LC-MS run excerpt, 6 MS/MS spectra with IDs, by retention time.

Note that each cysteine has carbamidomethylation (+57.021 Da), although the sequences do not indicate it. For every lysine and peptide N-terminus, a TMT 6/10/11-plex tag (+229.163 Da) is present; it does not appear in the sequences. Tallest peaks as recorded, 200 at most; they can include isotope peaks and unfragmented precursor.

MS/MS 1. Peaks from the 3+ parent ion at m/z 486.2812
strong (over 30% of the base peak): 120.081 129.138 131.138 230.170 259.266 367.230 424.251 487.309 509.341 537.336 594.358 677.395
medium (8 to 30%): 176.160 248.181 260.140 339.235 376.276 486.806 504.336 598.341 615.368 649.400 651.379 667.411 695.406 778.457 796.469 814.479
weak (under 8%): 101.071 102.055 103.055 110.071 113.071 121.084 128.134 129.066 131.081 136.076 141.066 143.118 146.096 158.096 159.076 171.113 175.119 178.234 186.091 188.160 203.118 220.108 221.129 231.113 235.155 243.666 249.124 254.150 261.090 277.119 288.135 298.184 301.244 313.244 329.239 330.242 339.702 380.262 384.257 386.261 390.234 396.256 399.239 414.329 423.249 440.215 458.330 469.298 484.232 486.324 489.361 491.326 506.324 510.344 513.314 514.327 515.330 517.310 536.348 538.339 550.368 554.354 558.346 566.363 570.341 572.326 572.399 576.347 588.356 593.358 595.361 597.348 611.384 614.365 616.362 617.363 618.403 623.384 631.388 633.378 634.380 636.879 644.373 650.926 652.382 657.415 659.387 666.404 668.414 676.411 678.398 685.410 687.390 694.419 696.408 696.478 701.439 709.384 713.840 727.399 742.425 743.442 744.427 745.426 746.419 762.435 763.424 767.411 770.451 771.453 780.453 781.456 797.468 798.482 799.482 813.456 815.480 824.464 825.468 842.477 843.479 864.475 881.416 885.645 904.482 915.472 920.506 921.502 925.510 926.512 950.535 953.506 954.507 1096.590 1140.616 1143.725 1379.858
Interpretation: HGLGTFE(-h2o)QK, strong, 85%
Molecular formula: C61[13C]8H107N15[15N]2O17; Matched intensity: 67%; Cleavages seen: 8 of 8
Assignments: {"376.276": "y1", "504.336": "y2", "615.368": "y3", "762.435": "y4", "920.506": "y6", "367.230": "b1", "424.251": "b2", "537.336": "b3", "594.358": "b4", "695.406": "b5", "842.477": "b6", "953.506": "b7", "486.324": "y2-H2O", "598.341": "y3-NH3", "744.427": "y4-H2O", "576.347": "b4-H2O", "677.395": "b5-H2O", "824.464": "b6-H2O", "339.235": "a1", "396.256": "a2", "509.341": "a3", "566.363": "a4", "667.411": "a5", "814.479": "a6", "925.510": "a7", "131.081": "internal GT-CO", "141.066": "internal GT-H2O", "143.118": "internal GL-CO", "159.076": "internal GT", "171.113": "internal GL", "221.129": "internal TF-CO", "231.113": "internal TF-H2O", "249.124": "internal TF", "101.071": "immonium Q", "110.071": "immonium H", "120.081": "immonium F", "230.170": "intact tag", "128.134": "reporter", "129.138": "reporter", "131.138": "reporter", "121.084": "immonium F iso1", "510.344": "a3 iso1", "538.339": "b3 iso1", "595.361": "b4 iso1", "668.414": "a5 iso1", "678.398": "b5-H2O iso1", "696.408": "b5 iso1", "745.426": "y4-H2O iso1", "815.480": "a6 iso1", "825.468": "b6-H2O iso1", "843.479": "b6 iso1", "926.512": "a7 iso1", "954.507": "b7 iso1"}

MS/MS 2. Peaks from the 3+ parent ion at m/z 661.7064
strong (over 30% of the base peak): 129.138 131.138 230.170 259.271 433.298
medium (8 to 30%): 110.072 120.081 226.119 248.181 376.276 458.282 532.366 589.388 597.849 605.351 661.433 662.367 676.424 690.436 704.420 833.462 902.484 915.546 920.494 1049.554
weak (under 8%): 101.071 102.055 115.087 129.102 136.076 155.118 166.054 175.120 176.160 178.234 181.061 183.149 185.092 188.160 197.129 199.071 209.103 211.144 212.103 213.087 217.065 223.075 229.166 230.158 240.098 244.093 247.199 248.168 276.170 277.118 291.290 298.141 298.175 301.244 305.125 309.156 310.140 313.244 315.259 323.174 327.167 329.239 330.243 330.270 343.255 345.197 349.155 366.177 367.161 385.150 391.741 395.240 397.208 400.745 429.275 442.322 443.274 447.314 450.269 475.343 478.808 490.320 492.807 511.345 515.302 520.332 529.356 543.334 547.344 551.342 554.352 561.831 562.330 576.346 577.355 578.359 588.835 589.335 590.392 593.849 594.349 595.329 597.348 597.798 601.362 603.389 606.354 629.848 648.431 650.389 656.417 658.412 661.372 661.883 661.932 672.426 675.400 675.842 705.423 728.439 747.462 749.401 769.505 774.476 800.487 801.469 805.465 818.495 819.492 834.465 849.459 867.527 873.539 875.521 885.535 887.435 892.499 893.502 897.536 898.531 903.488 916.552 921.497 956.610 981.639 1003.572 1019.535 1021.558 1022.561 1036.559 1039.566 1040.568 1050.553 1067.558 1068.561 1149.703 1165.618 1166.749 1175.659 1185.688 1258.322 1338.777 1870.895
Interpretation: VEFVESFPQTGVGK as its M+1 isotope, very strong, 99%
Molecular formula: C86[13C]8H146N18[15N]2O26; Matched intensity: 57%; Cleavages seen: 13 of 13
Assignments: {"376.276": "y1", "433.298": "y2", "532.366": "y3", "589.388": "y4", "690.436": "y5", "818.495": "y6", "915.546": "y7", "329.239": "b1", "458.282": "b2", "605.351": "b3", "704.420": "b4", "833.462": "b5", "920.494": "b6", "1067.558": "b7", "672.426": "y5-H2O", "800.487": "y6-H2O", "801.469": "y6-NH3", "400.745": "y6-H2O^2", "897.536": "y7-H2O", "902.484": "b6-H2O", "1049.554": "b7-H2O", "301.244": "a1", "676.424": "a4", "805.465": "a5", "892.499": "a6", "1039.566": "a7", "661.372": "prec^3", "226.119": "internal PQ", "277.118": "internal EF", "309.156": "internal PQT-H2O", "327.167": "internal PQT", "101.071": "immonium Q", "102.055": "immonium E", "120.081": "immonium F", "230.170": "intact tag", "129.138": "reporter", "131.138": "reporter", "330.243": "b1 iso1", "590.392": "y4 iso1", "606.354": "b3 iso1", "705.423": "b4 iso1", "819.492": "y6 iso1", "834.465": "b5 iso1", "893.502": "a6 iso1", "903.488": "b6-H2O iso1", "916.552": "y7 iso1", "921.497": "b6 iso1", "1040.568": "a7 iso1", "1050.553": "b7-H2O iso1", "1068.561": "b7 iso1"}

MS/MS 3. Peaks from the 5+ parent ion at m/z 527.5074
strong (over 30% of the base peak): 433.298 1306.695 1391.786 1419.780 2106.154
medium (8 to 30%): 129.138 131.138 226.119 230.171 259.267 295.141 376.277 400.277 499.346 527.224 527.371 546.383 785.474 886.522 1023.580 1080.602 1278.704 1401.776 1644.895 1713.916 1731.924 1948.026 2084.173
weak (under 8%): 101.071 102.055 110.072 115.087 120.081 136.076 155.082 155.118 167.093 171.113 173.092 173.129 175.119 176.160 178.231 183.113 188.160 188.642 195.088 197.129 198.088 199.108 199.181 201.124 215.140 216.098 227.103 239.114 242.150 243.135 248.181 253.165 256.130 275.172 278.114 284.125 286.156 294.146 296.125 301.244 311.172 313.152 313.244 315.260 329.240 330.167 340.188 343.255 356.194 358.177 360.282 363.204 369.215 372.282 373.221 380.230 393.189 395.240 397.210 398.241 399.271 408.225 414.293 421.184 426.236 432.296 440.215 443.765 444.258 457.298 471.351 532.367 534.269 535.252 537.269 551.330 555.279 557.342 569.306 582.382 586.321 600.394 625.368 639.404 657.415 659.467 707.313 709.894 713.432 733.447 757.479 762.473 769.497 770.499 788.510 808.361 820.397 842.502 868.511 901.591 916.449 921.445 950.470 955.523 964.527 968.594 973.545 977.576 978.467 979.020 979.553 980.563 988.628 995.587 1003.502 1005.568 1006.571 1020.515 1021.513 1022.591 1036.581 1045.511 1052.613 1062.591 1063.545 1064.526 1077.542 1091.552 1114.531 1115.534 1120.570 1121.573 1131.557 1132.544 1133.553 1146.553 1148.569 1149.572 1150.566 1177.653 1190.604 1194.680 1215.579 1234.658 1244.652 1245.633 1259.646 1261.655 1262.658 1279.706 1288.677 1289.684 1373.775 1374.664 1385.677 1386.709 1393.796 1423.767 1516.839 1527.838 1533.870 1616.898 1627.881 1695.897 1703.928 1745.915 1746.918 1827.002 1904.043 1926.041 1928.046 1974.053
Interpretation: VAVTGQTHGPELPQSIELIGK as its M+1 isotope, very strong, 99%
Molecular formula: C112[13C]8H200N28[15N]2O35; Matched intensity: 74%; Cleavages seen: 20 of 20
Assignments: {"376.277": "y1", "188.642": "y1^2", "433.298": "y2", "546.383": "y3", "659.467": "y4", "788.510": "y5", "901.591": "y6", "988.628": "y7", "329.240": "b1", "400.277": "b2", "499.346": "b3", "600.394": "b4", "657.415": "b5", "785.474": "b6", "886.522": "b7", "1023.580": "b8", "1080.602": "b9", "1177.653": "b10", "1306.695": "b11", "1419.780": "b12", "1516.839": "b13", "1644.895": "b14", "1731.924": "b15", "1974.053": "b17", "770.499": "y5-H2O", "979.553": "y16-H2O^2", "582.382": "b4-H2O", "639.404": "b5-H2O", "868.511": "b7-H2O", "1005.568": "b8-H2O", "1062.591": "b9-H2O", "1288.677": "b11-H2O", "1401.776": "b12-H2O", "1627.881": "b14-NH3", "1713.916": "b15-H2O", "1827.002": "b16-H2O", "979.020": "b17-NH3^2", "301.244": "a1", "372.282": "a2", "471.351": "a3", "757.479": "a6", "995.587": "a8", "1052.613": "a9", "1278.704": "a11", "1391.786": "a12", "1616.898": "a14", "1703.928": "a15", "155.082": "internal GP", "167.093": "internal HG-CO", "171.113": "internal AV", "173.129": "internal VT-CO", "183.113": "internal VT-H2O", "195.088": "internal HG", "198.088": "internal QS-H2O", "199.108": "internal PE-CO", "201.124": "internal VT", "215.140": "internal EL-CO", "216.098": "internal QS", "226.119": "internal PQ", "227.103": "internal PE", "239.114": "internal TH", "243.135": "internal EL", "284.125": "internal GPE", "295.141": "internal PQS-H2O", "313.152": "internal PQS", "330.167": "internal SIE", "340.188": "internal PEL", "393.189": "internal THGP", "397.210": "internal GPEL", "421.184": "internal HGPE", "426.236": "internal LPQS", "555.279": "internal PQSIE", "101.071": "immonium Q", "102.055": "immonium E", "110.072": "immonium H", "230.171": "intact tag", "129.138": "reporter", "131.138": "reporter", "1006.571": "b8-H2O iso1", "1279.706": "a11 iso1", "1289.684": "b11-H2O iso1"}

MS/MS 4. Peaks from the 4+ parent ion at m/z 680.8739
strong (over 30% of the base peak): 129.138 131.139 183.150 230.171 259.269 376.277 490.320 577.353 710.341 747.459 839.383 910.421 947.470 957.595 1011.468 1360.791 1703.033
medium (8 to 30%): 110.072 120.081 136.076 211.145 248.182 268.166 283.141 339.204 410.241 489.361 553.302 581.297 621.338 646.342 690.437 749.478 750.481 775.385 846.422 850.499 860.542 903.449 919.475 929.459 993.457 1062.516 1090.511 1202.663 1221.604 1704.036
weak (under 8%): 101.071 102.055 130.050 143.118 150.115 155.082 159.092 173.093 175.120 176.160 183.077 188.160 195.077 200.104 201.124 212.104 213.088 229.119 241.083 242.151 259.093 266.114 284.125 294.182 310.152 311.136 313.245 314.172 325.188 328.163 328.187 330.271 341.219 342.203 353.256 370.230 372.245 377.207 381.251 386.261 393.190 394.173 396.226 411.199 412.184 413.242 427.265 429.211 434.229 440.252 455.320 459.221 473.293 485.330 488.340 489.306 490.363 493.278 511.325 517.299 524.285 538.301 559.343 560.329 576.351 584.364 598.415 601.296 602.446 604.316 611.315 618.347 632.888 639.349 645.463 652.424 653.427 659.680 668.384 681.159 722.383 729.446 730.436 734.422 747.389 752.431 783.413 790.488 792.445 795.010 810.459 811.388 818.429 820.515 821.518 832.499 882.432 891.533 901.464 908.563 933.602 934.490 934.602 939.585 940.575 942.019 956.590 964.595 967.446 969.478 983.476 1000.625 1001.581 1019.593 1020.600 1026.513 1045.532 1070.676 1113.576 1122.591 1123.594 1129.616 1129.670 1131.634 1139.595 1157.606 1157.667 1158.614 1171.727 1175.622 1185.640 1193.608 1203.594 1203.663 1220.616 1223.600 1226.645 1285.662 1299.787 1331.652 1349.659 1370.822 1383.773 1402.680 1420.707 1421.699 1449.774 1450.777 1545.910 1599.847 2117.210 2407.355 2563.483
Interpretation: M(ox)GFEEATPIQAQTIPLGLSNK as its M+1 isotope, strong, 95%; or M(ox)GFEEATPIQAQ(deam)TIPLGLSNK, very weak, 5%
The extra dalton could be deamidation or an isotope peak.
Molecular formula: C115[13C]8H201N27[15N]2O37S; Matched intensity: 60%; Cleavages seen: 19 of 20
Assignments under the best match: {"376.277": "y1", "490.320": "y2", "577.353": "y3", "690.437": "y4", "747.459": "y5", "860.542": "y6", "957.595": "y7", "1070.676": "y8", "1171.727": "y9", "1299.787": "y10", "1370.822": "y11", "377.207": "b1", "434.229": "b2", "581.297": "b3", "710.341": "b4", "839.383": "b5", "910.421": "b6", "1011.468": "b7", "1221.604": "b9", "1349.659": "b10", "1420.707": "b11", "473.293": "y2-NH3", "559.343": "y3-H2O", "560.329": "y3-NH3", "729.446": "y5-H2O", "730.436": "y5-NH3", "939.585": "y7-H2O", "940.575": "y7-NH3", "370.230": "b2-CH4SO", "517.299": "b3-CH4SO", "646.342": "b4-CH4SO", "775.385": "b5-CH4SO", "846.422": "b6-CH4SO", "947.470": "b7-CH4SO", "993.457": "b7-H2O", "1090.511": "b8-H2O", "1157.606": "b9-CH4SO", "1203.594": "b9-H2O", "1285.662": "b10-CH4SO", "1331.652": "b10-H2O", "1402.680": "b11-H2O", "553.302": "a3", "811.388": "a5", "983.476": "a7", "1193.608": "a9", "155.082": "internal AT-H2O", "173.093": "internal AT", "183.150": "internal PI-CO", "200.104": "internal QA", "201.124": "internal LS", "211.145": "internal PI", "241.083": "internal EE-H2O", "242.151": "internal IQ", "259.093": "internal EE", "268.166": "internal PLG", "328.163": "internal QAQ", "339.204": "internal PIQ", "381.251": "internal IPLG", "410.241": "internal PIQA", "429.211": "internal QAQT", "440.252": "internal TPIQ", "538.301": "internal PIQAQ", "639.349": "internal PIQAQT", "101.071": "immonium Q", "102.055": "immonium E", "120.081": "immonium F", "230.171": "intact tag", "129.138": "reporter", "131.139": "reporter", "1158.614": "b9-CH4SO iso1", "1421.699": "b11 iso1"}

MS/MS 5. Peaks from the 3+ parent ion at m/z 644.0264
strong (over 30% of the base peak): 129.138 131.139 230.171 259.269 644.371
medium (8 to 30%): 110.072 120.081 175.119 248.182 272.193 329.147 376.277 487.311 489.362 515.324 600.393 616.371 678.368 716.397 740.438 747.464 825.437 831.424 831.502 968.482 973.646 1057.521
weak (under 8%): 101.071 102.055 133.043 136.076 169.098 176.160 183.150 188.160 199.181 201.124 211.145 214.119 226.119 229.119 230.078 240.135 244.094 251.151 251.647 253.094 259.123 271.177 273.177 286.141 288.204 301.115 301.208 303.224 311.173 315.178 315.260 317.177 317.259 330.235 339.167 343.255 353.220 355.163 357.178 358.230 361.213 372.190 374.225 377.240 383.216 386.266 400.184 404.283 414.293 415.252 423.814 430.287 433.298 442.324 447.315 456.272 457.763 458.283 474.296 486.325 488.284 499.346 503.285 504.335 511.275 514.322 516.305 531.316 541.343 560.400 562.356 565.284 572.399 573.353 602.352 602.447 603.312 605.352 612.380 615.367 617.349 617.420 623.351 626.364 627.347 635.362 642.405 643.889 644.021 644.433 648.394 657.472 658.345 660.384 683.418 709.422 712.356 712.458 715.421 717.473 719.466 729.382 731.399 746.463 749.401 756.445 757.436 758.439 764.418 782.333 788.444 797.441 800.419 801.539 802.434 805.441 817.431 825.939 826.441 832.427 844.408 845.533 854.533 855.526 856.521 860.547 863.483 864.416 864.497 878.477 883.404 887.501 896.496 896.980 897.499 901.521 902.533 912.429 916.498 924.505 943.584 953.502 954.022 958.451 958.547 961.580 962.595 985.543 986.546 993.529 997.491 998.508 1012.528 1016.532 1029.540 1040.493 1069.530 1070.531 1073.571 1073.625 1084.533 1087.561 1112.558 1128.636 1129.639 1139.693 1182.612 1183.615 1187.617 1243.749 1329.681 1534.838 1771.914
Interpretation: GLDYFVCVEGALK as its M+1 isotope, very strong, 99%
Molecular formula: C83[13C]8H143N17[15N]2O24S; Matched intensity: 27%; Cleavages seen: 9 of 12
Assignments: {"376.277": "y1", "489.362": "y2", "560.400": "y3", "617.420": "y4", "746.463": "y5", "845.533": "y6", "503.285": "y7^2", "678.368": "b4", "825.437": "b5", "924.505": "b6", "1084.533": "b7", "272.193": "y3-NH3^2", "600.393": "y4-NH3", "617.349": "y9-H2O^2", "487.311": "a3", "797.441": "a5", "102.055": "immonium E", "120.081": "immonium F", "133.043": "immonium C(cam)", "136.076": "immonium Y", "230.171": "intact tag", "129.138": "reporter", "131.139": "reporter", "747.464": "y5 iso1", "826.441": "b5 iso1"}

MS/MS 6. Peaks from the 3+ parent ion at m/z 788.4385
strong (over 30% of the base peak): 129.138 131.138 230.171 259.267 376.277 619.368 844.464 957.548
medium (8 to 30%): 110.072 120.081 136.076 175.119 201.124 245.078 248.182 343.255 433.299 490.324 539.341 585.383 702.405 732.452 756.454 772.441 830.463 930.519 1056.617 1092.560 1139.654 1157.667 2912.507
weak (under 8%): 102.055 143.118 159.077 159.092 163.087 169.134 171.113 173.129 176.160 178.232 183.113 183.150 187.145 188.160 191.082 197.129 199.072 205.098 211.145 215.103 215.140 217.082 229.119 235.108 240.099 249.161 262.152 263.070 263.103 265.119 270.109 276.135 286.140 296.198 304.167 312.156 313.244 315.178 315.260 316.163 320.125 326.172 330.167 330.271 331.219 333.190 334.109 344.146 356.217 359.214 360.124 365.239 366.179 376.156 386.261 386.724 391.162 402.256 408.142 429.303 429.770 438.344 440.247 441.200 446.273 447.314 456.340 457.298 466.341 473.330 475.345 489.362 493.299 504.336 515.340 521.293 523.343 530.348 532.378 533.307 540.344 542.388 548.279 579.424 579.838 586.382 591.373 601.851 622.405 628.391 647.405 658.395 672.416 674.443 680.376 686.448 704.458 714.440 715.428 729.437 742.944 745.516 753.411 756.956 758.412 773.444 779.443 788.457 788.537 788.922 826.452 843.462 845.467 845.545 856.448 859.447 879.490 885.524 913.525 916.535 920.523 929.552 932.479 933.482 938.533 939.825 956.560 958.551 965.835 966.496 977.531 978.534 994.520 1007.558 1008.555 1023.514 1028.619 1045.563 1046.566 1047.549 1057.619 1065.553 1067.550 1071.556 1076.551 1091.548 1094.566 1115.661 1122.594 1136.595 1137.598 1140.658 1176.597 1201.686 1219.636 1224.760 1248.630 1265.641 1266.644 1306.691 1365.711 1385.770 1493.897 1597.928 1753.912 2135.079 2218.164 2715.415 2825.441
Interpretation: LIESGDLVTLDFGAYYK as its M+1 isotope, very strong, 99%
Molecular formula: C105[13C]8H174N20[15N]2O32; Matched intensity: 51%; Cleavages seen: 15 of 16
Assignments: {"376.277": "y1", "539.341": "y2", "702.405": "y3", "830.463": "y5", "977.531": "y6", "1092.560": "y7", "1306.691": "y9", "343.255": "b1", "456.340": "b2", "585.383": "b3", "672.416": "b4", "729.437": "b5", "844.464": "b6", "957.548": "b7", "1056.617": "b8", "1157.667": "b9", "1385.770": "b11", "826.452": "b6-H2O", "1139.654": "b9-H2O", "315.260": "a1", "929.552": "a7", "1028.619": "a8", "173.129": "internal VT-CO", "183.113": "internal VT-H2O", "187.145": "internal TL-CO", "197.129": "internal TL-H2O", "199.072": "internal ES-H2O", "201.124": "internal VT", "205.098": "internal FG", "215.140": "internal TL", "217.082": "internal ES", "229.119": "internal DL", "235.108": "internal AY", "263.103": "internal DF", "276.135": "internal FGA", "286.140": "internal GDL", "312.156": "internal IES-H2O", "320.125": "internal DFG", "330.167": "internal IES", "391.162": "internal DFGA", "102.055": "immonium E", "120.081": "immonium F", "136.076": "immonium Y", "230.171": "intact tag", "129.138": "reporter", "131.138": "reporter", "540.344": "y2 iso1", "586.382": "b3 iso1", "845.467": "b6 iso1", "958.551": "b7 iso1", "978.534": "y6 iso1", "1057.619": "b8 iso1", "1140.658": "b9-H2O iso1"}

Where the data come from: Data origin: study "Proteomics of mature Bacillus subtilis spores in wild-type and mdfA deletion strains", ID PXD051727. Origin (species): Bacillus subtilis PY79. Recorded for this sample: strain: PY79; material: mature spores; extract: high pH reversed-phase peptide fraction; fraction: 5. The peptides come from proteins digested with trypsin. The spectra were recorded on Orbitrap Fusion.